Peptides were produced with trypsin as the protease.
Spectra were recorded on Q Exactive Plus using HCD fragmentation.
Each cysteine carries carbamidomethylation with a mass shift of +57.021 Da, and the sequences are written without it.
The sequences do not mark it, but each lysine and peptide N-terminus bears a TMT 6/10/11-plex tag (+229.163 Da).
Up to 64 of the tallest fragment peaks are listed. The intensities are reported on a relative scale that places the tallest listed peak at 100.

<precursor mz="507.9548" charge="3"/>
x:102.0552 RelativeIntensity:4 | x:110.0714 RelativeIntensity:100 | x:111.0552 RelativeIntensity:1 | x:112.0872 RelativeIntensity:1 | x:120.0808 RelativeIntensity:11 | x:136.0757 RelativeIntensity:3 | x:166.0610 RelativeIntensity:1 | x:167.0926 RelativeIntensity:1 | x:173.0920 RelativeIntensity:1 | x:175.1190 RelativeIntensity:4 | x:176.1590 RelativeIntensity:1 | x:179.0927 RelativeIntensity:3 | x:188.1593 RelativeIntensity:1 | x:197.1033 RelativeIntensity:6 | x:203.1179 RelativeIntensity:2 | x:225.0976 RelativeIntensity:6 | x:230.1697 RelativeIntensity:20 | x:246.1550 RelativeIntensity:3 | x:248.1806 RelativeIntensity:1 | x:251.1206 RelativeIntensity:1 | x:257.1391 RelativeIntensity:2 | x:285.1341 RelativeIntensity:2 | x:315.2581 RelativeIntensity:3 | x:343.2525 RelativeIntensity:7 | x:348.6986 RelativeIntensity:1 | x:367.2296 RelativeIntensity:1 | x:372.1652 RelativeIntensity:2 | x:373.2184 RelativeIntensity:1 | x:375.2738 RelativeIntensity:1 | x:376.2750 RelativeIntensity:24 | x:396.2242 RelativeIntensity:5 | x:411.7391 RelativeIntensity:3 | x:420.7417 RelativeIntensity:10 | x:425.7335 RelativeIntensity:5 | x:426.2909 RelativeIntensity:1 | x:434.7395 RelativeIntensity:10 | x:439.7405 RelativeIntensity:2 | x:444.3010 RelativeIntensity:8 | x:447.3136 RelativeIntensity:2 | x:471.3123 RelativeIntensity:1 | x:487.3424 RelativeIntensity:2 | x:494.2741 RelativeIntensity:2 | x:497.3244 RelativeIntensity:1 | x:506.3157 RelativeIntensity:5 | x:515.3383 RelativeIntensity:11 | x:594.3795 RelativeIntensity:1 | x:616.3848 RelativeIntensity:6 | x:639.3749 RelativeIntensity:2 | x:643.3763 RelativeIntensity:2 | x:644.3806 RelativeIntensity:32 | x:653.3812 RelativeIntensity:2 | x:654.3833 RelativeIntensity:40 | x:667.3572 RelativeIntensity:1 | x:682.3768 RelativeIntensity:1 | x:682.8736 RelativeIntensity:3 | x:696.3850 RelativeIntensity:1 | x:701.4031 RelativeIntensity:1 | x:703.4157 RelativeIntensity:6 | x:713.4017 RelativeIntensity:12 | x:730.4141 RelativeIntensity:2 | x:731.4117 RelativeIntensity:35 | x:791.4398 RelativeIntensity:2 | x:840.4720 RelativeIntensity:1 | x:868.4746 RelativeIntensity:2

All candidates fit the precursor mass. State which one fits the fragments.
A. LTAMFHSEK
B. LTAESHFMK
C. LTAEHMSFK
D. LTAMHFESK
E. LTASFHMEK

Which one? B, LTAESHFMK. Matched b and y ions stand at 4 for A, 12 for B, 6 for C, 4 for D and 4 for E.

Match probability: 99%
Fragment assignments:
ion	m/z
imm. E	102.0552
imm. H	110.0714
imm. F	120.0808
int TA	173.0920
int SH-CO	197.1033
int SH	225.0976
tag ion	230.1697
int HF-CO	257.1391
int HF	285.1341
a1	315.2581
b1	343.2525
int SHF	372.1652
y1	376.2750
y4^2	396.2242
b6-H2O^2	425.7335
b2-H2O	426.2909
b6^2	434.7395
y5^2	439.7405
b2	444.3010
a3	487.3424
b3-H2O	497.3244
b3	515.3383
a4	616.3848
b4	644.3806
y3	654.3833
a5	703.4157
b5-H2O	713.4017
b5	731.4117
y4	791.4398
a6	840.4720
b6	868.4746